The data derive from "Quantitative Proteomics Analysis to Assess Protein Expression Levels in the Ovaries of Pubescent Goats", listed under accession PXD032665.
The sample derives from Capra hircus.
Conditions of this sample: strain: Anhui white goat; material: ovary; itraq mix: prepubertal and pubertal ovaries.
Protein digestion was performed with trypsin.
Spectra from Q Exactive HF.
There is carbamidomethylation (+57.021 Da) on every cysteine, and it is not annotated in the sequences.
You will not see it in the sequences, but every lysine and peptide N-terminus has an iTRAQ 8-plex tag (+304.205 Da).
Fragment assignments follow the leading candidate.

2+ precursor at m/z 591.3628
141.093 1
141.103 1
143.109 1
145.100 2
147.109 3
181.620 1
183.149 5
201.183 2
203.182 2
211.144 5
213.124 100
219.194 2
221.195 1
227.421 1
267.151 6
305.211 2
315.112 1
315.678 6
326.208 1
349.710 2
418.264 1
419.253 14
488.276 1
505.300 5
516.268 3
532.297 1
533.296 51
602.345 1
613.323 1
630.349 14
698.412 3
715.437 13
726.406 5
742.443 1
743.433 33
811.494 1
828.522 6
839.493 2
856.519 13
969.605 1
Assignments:
213.124	y2
326.208	y3
419.253	b1
533.296	b2
630.349	b3
743.433	b4
856.519	b5
969.605	b6
516.268	b2-NH3
613.323	b3-NH3
726.406	b4-NH3
839.493	b5-NH3
505.300	a2
602.345	a3
715.437	a4
828.522	a5
183.149	internal PL-CO
211.144	internal PL
305.211	tag ion
ID: NNPLILPP
Probability correct: 99%
Other possibilities: -
Modifications: only the fixed ones
Molecular formula: C48[13C]7H92N13[15N]O14
Calculated monoisotopic mass: 1180.7123 Da
Precursor error: -1.0 ppm
Explained intensity: 87%
Backbone bonds with an ion: 6 of 7
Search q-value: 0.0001